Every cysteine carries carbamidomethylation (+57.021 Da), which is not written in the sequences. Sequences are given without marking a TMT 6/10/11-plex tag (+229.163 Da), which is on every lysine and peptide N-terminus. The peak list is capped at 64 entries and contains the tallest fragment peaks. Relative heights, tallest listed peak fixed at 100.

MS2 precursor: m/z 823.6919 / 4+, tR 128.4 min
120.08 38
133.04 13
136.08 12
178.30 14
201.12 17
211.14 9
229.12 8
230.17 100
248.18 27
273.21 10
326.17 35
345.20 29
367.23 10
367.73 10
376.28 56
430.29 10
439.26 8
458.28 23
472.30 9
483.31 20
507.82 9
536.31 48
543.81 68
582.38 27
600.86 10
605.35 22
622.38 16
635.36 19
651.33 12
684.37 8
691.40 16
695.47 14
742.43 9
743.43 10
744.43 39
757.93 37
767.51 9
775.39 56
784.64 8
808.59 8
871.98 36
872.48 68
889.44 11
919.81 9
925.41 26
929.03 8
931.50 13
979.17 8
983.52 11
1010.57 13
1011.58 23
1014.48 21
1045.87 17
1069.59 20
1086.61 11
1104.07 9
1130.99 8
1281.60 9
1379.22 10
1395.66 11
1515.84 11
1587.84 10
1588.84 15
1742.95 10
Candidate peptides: {"DIFRPLDILSDLDLRGNALNCDCK": 0.90}
Modified residues: only the fixed ones | Error: +6.9 ppm | Share of listed intensity explained: 63% | Bond coverage: 10 of 23 | Protein match: Leucine-rich repeat LGI family member 3 (Lgi3, Q8K406) | Protein positions: 154-177 | Taxon: Mus musculus | Order not shown by the fragments: R4-D7, I8-D11, L12-D13, L14-L19, N20-C21
Fragment matches:
  376.28 y1
  536.31 y2
  651.33 y3
  326.17 y3²⁺
  925.41 y5
  775.39 y11²⁺
  889.44 y13²⁺
  345.20 b1
  458.28 b2
  605.35 b3
  1086.61 b7
  543.81 b7²⁺
  757.93 b11²⁺
  1742.95 b13
  871.98 b13²⁺
  744.43 b4-NH3
  1069.59 b7-NH3
  430.29 a2
  201.12 internal LS
  211.14 internal PL
  229.12 internal LD
  439.26 internal PLDI
  120.08 imm(F)
  133.04 imm(C(cam))
  230.17 intact tag
  872.48 b13²⁺ M+1

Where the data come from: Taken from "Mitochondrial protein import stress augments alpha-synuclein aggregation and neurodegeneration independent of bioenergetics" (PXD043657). Source organism: Mus musculus. The sample: material: spinal cord, Triton X-100 insoluble fraction; extract: 0.5% Triton X-100 insoluble fraction. Protease for the digest: trypsin. Note that the instrument was Orbitrap Fusion Lumos.